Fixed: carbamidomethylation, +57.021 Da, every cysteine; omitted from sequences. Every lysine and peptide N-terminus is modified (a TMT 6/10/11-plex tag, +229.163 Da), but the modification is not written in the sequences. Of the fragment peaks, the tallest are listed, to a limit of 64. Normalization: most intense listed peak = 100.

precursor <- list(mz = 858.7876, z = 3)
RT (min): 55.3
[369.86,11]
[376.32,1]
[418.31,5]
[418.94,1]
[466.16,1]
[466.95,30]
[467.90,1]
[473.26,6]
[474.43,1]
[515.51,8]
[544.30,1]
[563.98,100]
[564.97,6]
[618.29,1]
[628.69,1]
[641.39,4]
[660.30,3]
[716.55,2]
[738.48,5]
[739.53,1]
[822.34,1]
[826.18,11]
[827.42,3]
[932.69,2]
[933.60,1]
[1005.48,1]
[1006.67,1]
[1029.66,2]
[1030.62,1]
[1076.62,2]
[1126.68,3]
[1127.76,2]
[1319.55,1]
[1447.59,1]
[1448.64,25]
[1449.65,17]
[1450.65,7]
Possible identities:
1. DTPDSLFANEEPPPPPPAPK [firm, 99%]
PTMs: only the fixed ones | Chemical formula: C112[13C]8H182N24[15N]2O36 | Calculated monoisotopic mass: 2573.3419 Da | Share of listed intensity explained: 83% | Order not shown by the fragments: D1-F7, A8-E10, P17-A18
Labelled peaks: 563.98: y9++, 466.95: y7++, 1448.64: b11, 1449.65: b11 13C, 369.86: y5++, 515.51: y8++, 473.26: y2, 738.48: y5, 641.39: y4, 1126.68: y9, 660.30: b10++, 932.69: y7, 1127.76: y9 13C, 1029.66: y8, 474.43: y2 13C, 933.60: y7 13C, 739.53: y5 13C, 1005.48: b7, 376.32: y1, 1030.62: y8 13C

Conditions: Sample from Pelagomonas calceolata. The study examines how the marine pelagophyte Pelagomonas calceolata acclimates to combined iron and light limitation. Cultures grown at high or low light and iron replete, deplete, or iron-resupplied were sampled at day and night for TMT-labelled proteomics, pooled into five TMT 10-plex sets with internal reference channels and fractionated by high-pH chromatography. Sample conditions: strain: CCMP1756; material: cells; medium: Aquil synthetic seawater; mixed conditions: iron replete, deplete and resupply at high and low light, day and night, plus pooled reference; fraction: 3. The protein sample was treated with trypsin for digestion. Acquired on LTQ Orbitrap Velos with CID. Low-resolution MS/MS; allow 0.5 m/z on fragment masses.